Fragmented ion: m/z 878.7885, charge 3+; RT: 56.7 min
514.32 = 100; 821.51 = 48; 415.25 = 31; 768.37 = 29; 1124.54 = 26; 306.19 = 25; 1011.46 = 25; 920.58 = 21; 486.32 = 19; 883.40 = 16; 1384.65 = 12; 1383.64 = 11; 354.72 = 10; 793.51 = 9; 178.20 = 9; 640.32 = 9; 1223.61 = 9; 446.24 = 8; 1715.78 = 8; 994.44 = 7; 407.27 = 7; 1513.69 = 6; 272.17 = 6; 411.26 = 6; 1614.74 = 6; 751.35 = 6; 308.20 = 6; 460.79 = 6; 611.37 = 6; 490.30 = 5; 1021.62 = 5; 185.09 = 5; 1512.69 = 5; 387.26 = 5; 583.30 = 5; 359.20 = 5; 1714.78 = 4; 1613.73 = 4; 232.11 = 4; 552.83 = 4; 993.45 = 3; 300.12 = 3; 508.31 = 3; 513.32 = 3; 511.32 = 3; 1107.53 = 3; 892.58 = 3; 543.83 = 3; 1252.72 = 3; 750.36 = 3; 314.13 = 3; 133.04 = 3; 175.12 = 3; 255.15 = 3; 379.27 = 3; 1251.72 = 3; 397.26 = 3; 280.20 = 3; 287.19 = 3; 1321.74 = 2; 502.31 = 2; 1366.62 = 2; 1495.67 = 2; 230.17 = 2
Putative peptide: [TMT6plex]-GQVPPLVTTEC[Carbamidomethyl]VIQDQGHSSPR, very strong
Modified residues: a TMT 6/10/11-plex tag on the N-terminus and carbamidomethylation on C11
Elemental formula: C109[13C]4H185N32[15N]O37S
Calculated mass: 2633.3434 Da
Precursor mass error: +0.1 ppm
Share of listed intensity explained: 85%
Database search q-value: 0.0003
Protein match: SEC24 homolog D, COPII coat complex component (Sec24d, Q6NXL1)
Residues: 289-310
Taxon: Mus musculus
Precursor neutral mass: 2633.344 Da
Residues whose order the peaks leave open: P5-L6
Fragment annotation:
133.04 → imm. C(cam)
175.12 → y1+
185.09 → internal SP
230.17 → tag ion
255.15 → y2-NH3+
272.17 → y2+
287.19 → b1+
308.20 → internal PPL
359.20 → y3+
387.26 → a2+
407.27 → internal VPPL
411.26 → internal PLVT
415.25 → b2+
446.24 → y4+
486.32 → a3+
508.31 → internal PPLVT
514.32 → b3+
583.30 → y5+
611.37 → b4+
640.32 → y6+
750.36 → y7-H2O+
751.35 → y7-NH3+
768.37 → y7+
793.51 → a6+
821.51 → b6+
883.40 → y8+
892.58 → a7+
920.58 → b7+
993.45 → y9-H2O+
994.44 → y9-NH3+
1011.46 → y9+
1021.62 → b8+
1107.53 → y10-NH3+
1124.54 → y10+
1223.61 → y11+
1251.72 → b10+
1252.72 → b10+ 13C
1366.62 → y12-NH3+
1383.64 → y12+
1384.65 → y12+ 13C
1495.67 → y13-NH3+
1512.69 → y13+
1513.69 → y13+ 13C
1613.73 → y14+
1614.74 → y14+ 13C
1714.78 → y15+
1715.78 → y15+ 13C

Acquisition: Material from Mus musculus was analysed. Experimental condition: run type: fraction series; material: liver; genotype: Hlcs floxed; time: 24 h fasted; tmt mix: eGFP-injected control and iCre-injected Hlcs liver knockout; fraction: 14. Digestion enzyme: trypsin. Acquisition: HCD on Orbitrap Fusion Lumos.